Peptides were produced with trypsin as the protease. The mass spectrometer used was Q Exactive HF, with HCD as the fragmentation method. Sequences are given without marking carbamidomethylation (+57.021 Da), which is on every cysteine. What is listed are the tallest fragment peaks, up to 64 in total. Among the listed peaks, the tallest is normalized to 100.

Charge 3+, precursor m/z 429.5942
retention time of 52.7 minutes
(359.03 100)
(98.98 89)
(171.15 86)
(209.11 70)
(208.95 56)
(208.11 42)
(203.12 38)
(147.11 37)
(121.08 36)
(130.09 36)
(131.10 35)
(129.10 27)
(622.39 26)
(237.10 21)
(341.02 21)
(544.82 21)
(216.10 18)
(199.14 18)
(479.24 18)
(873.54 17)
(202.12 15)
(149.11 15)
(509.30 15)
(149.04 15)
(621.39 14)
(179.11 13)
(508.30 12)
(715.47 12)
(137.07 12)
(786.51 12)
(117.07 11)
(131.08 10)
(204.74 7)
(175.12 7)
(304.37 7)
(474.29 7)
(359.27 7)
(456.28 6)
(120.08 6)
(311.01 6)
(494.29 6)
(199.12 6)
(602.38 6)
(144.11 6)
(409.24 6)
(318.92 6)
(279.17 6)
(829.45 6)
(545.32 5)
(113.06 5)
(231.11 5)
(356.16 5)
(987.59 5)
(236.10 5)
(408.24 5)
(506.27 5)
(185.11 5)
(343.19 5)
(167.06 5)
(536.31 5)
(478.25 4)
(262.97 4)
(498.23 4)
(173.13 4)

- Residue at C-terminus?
  Lysine, K.

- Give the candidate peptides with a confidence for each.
  VVTNSAIKDVLK
Match confidence: very high, 99%

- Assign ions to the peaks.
  129.10 y1-18; 130.09 y1-17; 147.11 y1; 171.15 a2; 199.14 b2; 359.27 y3; 456.28 y4-18; 474.29 y4; 494.29 y9(2+); 536.31 y10-17(2+); 544.82 y10(2+); 602.38 y5; 715.47 y6; 786.51 y7; 873.54 y8; 987.59 y9

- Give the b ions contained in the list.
  b2.

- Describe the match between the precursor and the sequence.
  Error in ppm: +0.2 (calculated m/z 429.5941).